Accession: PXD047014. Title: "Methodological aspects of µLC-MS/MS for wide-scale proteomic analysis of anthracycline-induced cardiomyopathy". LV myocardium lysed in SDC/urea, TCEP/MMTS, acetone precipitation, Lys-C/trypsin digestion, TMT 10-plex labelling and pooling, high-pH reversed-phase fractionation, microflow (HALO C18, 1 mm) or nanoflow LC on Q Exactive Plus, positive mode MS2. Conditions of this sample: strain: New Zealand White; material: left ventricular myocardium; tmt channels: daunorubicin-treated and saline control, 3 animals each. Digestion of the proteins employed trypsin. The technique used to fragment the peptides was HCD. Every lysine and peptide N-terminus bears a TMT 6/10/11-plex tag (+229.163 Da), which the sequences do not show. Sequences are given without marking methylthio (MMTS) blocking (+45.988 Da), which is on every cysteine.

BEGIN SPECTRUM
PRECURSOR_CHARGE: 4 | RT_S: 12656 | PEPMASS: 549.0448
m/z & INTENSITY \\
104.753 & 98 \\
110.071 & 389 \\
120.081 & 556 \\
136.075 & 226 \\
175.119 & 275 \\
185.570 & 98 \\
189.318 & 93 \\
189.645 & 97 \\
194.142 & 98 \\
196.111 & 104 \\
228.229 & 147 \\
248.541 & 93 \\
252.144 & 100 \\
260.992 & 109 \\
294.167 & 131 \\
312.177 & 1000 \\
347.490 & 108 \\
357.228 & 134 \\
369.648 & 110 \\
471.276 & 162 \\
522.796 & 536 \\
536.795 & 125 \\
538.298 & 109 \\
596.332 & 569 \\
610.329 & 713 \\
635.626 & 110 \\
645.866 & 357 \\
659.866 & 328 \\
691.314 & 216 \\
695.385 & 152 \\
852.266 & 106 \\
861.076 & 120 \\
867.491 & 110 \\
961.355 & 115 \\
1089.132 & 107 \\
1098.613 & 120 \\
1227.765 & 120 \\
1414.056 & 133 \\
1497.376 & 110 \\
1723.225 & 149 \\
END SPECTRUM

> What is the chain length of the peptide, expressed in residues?
16 residues long.

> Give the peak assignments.
175.119 (y1) | 312.177 (y2) | 691.314 (y5) | 357.228 (b4(2+)) | 471.276 (b6(2+)) | 536.795 (b7(2+)) | 610.329 (b8(2+)) | 659.866 (b9(2+)) | 695.385 (b10(2+)) | 294.167 (y2-H2O) | 110.071 (imm(H)) | 120.081 (imm(F)) | 136.075 (imm(Y))

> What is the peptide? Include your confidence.
VEVRPMMFVALTYDHR
Reliability: 0.99

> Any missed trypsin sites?
No missed cleavages.

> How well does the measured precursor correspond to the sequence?
By calculation the m/z is 549.0432, which means an error of +2.9 ppm.